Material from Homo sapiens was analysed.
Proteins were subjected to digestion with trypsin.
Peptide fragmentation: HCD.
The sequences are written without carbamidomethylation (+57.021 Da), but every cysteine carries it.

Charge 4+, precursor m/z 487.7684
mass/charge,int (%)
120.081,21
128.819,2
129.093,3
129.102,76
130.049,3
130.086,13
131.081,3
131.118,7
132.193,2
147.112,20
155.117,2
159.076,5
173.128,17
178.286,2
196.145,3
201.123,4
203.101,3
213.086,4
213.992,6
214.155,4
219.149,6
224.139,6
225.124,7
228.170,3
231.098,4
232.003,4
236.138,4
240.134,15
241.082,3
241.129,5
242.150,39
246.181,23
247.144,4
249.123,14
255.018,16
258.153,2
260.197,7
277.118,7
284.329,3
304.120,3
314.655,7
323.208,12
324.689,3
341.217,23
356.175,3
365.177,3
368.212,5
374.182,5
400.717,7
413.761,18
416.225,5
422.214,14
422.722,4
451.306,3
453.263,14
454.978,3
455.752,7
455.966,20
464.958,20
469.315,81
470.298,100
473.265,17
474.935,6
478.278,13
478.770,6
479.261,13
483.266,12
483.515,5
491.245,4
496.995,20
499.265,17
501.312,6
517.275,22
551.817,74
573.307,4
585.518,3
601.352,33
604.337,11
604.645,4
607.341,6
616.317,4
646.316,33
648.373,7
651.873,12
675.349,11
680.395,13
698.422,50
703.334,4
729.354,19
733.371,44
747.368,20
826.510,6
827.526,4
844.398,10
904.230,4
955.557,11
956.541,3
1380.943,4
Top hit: TRTGTETVFEKPKAGPTK
Confidence in the match: 99%
Other candidates: none in contention
Mods: none
Elemental formula: C85H142N24O28
Theoretical neutral mass: 1947.0425 Da
Explained intensity: 42%
Organism: Homo sapiens
Identified fragments: 120.08 [immonium F] | 129.10 [y1-H2O] | 130.09 [y1-NH3] | 147.11 [y1] | 241.13 [b2-NH3] | 258.15 [b2] | 314.66 [b6-H2O^2] | 365.18 [b7-H2O^2] | 368.21 [y10^3] | 374.18 [b7^2] | 413.76 [y8^2] | 416.23 [b4] | 473.27 [y5] | 478.28 [y9^2] | 483.27 [precursor-H2O^4] | 483.52 [precursor-NH3^4] | 499.27 [b5-H2O] | 517.28 [b5] | 551.82 [y10^2] | 601.35 [y11^2] | 646.32 [b6] | 651.87 [y12^2] | 680.40 [y7-H2O] | 698.42 [y7] | 729.35 [b7-H2O] | 747.37 [b7] | 826.51 [y8] | 955.56 [y9]